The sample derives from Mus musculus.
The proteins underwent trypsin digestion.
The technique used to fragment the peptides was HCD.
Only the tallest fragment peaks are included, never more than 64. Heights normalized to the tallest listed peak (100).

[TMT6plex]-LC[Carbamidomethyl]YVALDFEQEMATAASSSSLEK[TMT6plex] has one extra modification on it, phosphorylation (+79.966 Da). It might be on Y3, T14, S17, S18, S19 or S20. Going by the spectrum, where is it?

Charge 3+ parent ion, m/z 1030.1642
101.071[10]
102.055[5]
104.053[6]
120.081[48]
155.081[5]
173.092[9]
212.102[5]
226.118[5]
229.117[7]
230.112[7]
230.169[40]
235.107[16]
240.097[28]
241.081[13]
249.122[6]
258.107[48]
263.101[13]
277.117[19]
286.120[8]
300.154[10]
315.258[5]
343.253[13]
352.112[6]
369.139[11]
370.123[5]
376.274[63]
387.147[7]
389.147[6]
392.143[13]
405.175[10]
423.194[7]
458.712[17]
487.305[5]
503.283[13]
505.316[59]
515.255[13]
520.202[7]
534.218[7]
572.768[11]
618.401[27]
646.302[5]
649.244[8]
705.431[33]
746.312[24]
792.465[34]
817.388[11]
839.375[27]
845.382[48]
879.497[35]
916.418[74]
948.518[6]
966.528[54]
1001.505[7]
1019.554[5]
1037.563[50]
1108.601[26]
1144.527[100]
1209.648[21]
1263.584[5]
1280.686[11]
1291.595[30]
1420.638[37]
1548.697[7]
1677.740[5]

Take b4+ at 845.382, b5+ at 916.418 and b7+ at 1144.527: this evidence fits Y3 and not T14. The fragment evidence, b5+ at 916.418, y7+ at 966.528 and b7+ at 1144.527, agrees with Y3 but not with S17. Ion(s) b5+ at 916.418, y7+ at 966.528 and b7+ at 1144.527: match for Y3, no match for S18. The answer is Y3, corresponding to [TMT6plex]-LC[Carbamidomethyl]Y[Phospho]VALDFEQEMATAASSSSLEK[TMT6plex].

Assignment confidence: 0.99
Labelled peaks:
| m/z | ion |
|---|---|
| 101.071 | immonium Q |
| 102.055 | immonium E |
| 104.053 | immonium M |
| 120.081 | immonium F |
| 155.081 | internal AT-H2O |
| 173.092 | internal AT |
| 212.102 | internal AAS-H2O |
| 229.117 | internal LD |
| 230.112 | internal AAS |
| 230.169 | cleaved tag |
| 235.107 | internal DF-CO |
| 240.097 | internal EQ-H2O |
| 249.122 | internal FE-CO |
| 258.107 | internal EQ |
| 263.101 | internal DF |
| 277.117 | internal FE |
| 300.154 | internal ALD |
| 315.258 | a1+ |
| 343.253 | b1+ |
| 369.139 | internal EQE-H2O |
| 376.274 | y1+ |
| 387.147 | internal EQE |
| 389.147 | internal QEM |
| 392.143 | internal DFE |
| 405.175 | internal FEQ |
| 487.305 | y2-H2O+ |
| 503.283 | b2+ |
| 505.316 | y2+ |
| 520.202 | internal DFEQ |
| 534.218 | internal FEQE |
| 618.401 | y3+ |
| 705.431 | y4+ |
| 746.312 | b3+ |
| 792.465 | y5+ |
| 817.388 | a4+ |
| 845.382 | b4+ |
| 879.497 | y6+ |
| 916.418 | b5+ |
| 948.518 | y7-H2O+ |
| 966.528 | y7+ |
| 1019.554 | y8-H2O+ |
| 1037.563 | y8+ |
| 1108.601 | y9+ |
| 1144.527 | b7+ |
| 1209.648 | y10+ |
| 1280.686 | y11+ |
| 1291.595 | b8+ |
| 1420.638 | b9+ |
| 1548.697 | b10+ |
| 1677.740 | b11+ |